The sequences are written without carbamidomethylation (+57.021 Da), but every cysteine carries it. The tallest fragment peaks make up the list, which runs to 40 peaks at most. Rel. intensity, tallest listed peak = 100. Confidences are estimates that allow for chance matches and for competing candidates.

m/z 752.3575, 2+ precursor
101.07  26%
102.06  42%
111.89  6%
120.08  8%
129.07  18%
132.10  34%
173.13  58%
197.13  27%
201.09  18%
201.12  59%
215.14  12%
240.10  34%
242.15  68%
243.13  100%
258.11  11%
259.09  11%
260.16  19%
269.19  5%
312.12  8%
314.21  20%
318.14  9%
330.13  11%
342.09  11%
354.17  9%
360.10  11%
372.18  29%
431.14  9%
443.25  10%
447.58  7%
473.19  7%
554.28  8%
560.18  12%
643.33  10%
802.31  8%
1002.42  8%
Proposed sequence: SLLEEAEDDLEQL - confident
Mods: none
Mass error: +1.1 ppm
Matched intensity: 84%
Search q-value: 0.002
Source protein: Band 7 protein (SEA0027, Q54704)
Residues: 161-173
Specificity: one end was not made by the enzyme
Order not fixed by the main ion series: S1-L2, E5-A6, E7-D9, L10-E11
Identified fragments: 243.13 (y2-NH3); 242.15 (y2-H2O); 201.12 (b2); 173.13 (a2); 102.06 (imm. E); 240.10 (int EQ-H2O); 132.10 (y1); 372.18 (y3-NH3); 101.07 (imm. Q); 314.21 (b3); 260.16 (y2); 201.09 (int EA); 342.09 (int EDD-H2O); 258.11 (int EQ); 330.13 (int EEA); 259.09 (int EE); 360.10 (int EDD); 443.25 (b4); 643.33 (b6); 431.14 (int AEDD); 554.28 (b5-H2O); 1002.42 (b9); 312.12 (int EEA-H2O); 473.19 (int EDDL)

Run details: The sample originates from Synechococcus elongatus PCC 7942 = FACHB-805. Sample details: strain: PCC 7942; material: isolated thylakoid membranes; genotype: wild type; medium: BG11; treatment: growth light (40 µmol photons m-2 s-1); time: 14 days. Digestion of the proteins employed trypsin. Instrument for these spectra: Q Exactive.